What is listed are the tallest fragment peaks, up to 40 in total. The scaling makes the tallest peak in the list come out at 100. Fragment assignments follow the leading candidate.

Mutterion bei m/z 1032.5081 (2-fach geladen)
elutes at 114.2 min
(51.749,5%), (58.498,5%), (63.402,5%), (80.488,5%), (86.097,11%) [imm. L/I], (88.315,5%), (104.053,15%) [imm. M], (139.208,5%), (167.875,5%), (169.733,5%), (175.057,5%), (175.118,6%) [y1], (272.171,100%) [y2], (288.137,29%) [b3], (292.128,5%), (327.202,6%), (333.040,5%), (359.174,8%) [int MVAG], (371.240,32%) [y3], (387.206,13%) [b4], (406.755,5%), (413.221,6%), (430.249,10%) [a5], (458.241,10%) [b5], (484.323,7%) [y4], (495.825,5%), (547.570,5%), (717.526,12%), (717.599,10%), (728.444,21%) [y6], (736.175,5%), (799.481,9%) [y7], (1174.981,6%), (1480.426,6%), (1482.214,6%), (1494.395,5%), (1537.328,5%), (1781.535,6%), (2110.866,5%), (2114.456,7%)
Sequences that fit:
#1 GVMVAGGMESMSQAPFLVPR, 0.90
Mods: none
Theoretical neutral mass: 2063.0002 Da
Mass error: +0.7 ppm
Share of listed intensity explained: 64%
Bond coverage: 9 of 19
Protein's organism: Cryptococcus neoformans
Precursor neutral mass: 2063.002 Da

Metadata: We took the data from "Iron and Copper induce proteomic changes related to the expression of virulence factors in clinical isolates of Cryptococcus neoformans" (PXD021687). The sample material stems from Cryptococcus neoformans VNI. Digestion was done with trypsin. Source instrument: Q Exactive HF.